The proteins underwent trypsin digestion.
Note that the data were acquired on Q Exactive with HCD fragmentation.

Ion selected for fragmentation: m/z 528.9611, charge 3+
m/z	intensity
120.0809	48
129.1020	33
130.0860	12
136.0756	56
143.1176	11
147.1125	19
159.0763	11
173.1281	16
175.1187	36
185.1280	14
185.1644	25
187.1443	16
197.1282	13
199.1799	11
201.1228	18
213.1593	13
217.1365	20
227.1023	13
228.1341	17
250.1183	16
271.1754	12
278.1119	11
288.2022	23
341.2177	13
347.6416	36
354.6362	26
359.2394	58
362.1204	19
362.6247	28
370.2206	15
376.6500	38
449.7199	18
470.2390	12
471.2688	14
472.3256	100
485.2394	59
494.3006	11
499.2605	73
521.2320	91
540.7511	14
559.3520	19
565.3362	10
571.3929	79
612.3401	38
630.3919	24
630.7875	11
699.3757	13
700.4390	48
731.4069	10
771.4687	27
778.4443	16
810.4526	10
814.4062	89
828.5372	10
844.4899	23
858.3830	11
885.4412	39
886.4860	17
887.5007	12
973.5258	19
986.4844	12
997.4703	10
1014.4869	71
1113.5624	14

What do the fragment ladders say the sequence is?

At charge 3+, a precursor m/z of 528.9611 gives a neutral mass of 1583.861 Da.

y ladder as read from the C-terminus, with water plus a proton (19.018) as the base:
y1 175.1187: +156.1009 = R
y2 288.2022: +113.0835 = L/I
y3 359.2394: +71.0372 = A
y4 472.3256: +113.0862 = L/I
y5 571.3929: +99.0673 = V
y6 700.4390: +129.0461 = E
y7 771.4687: +71.0297 = A
y8 886.4860: +115.0173 = D
y9 973.5258: +87.0398 = S
From: last y ion; to: whole peptide (MH+); difference: 611.34 = a stretch that the mass alone does not identify

b-ion ladder, read starting at the N-terminus, from a single proton (1.007):
b(n) 370.2206: +369.2133 = a stretch that the mass alone does not identify
b(n) 499.2605: +129.0399 = E
b(n) 612.3401: +113.0796 = L/I
b(n) 699.3757: +87.0356 = S
b(n) 814.4062: +115.0305 = D
b(n) 885.4412: +71.0350 = A
b(n) 1014.4869: +129.0457 = E
b(n) 1113.5624: +99.0755 = V

The steps fix {369.2133}ELSDAEVLALR, where a mass stands for residues that they leave open. Mass does not tell L from I, so L stands for either.

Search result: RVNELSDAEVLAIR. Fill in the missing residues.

369.2133: RVN, 369.212 by calculation
The peptide's calculated mass is 1583.863 Da.

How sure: high, 99%
Annotated peaks: b2-NH3²⁺ 120.0809 | internal LS-CO 173.1281 | y1 175.1187 | internal LA 185.1280 | internal VL-CO 185.1644 | internal LS 201.1228 | internal VL 213.1593 | y2-NH3 271.1754 | y2 288.2022 | y3 359.2394 | b3 370.2206 | a4 471.2688 | y4 472.3256 | b4 499.2605 | y5 571.3929 | b5 612.3401 | b6 699.3757 | y6 700.4390 | y7 771.4687 | b7 814.4062 | b8 885.4412 | y8 886.4860 | y9 973.5258 | a9 986.4844 | b9-NH3 997.4703 | b9 1014.4869 | b10 1113.5624